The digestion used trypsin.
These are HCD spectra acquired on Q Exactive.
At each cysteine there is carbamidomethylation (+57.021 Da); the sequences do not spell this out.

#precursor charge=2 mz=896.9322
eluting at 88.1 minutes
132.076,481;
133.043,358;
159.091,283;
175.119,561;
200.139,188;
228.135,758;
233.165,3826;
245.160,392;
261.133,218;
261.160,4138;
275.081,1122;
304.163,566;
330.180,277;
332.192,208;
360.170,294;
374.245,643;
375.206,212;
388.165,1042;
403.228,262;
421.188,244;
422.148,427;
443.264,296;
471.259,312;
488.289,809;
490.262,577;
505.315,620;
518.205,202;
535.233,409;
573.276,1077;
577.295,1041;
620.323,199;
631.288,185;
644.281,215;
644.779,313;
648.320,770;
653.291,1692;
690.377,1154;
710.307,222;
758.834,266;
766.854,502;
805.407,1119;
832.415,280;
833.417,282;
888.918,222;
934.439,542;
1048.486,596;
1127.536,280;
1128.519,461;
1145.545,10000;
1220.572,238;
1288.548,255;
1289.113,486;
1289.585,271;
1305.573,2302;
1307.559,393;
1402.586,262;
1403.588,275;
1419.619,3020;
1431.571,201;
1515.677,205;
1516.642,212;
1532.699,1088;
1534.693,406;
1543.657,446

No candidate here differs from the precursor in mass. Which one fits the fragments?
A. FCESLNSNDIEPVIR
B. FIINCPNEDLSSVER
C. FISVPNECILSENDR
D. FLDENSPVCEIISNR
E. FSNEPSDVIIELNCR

Candidate B, FIINCPNEDLSSVER.

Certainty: almost certain
Fragment annotation: {"133.043": "C(cam) immonium", "175.119": "y1", "200.139": "int(IN-28)", "228.135": "int(IN)", "233.165": "a2", "261.160": "b2", "275.081": "int(NC)", "304.163": "y2", "374.245": "b3", "388.165": "int(INC)", "403.228": "y3", "471.259": "b4-17", "488.289": "b4", "490.262": "y4", "573.276": "y10^2", "577.295": "y5", "620.323": "a5", "631.288": "b5-17", "644.281": "y11-18^2", "644.779": "y11-17^2", "648.320": "b5", "653.291": "y11^2", "690.377": "y6", "710.307": "y12^2", "766.854": "y13^2", "805.407": "y7", "934.439": "y8", "1048.486": "y9", "1127.536": "y10-18", "1128.519": "y10-17", "1145.545": "y10", "1288.548": "y11-17", "1305.573": "y11", "1402.586": "y12-17", "1403.588": "y12-17 isotope", "1419.619": "y12", "1515.677": "y13-17", "1532.699": "y13"}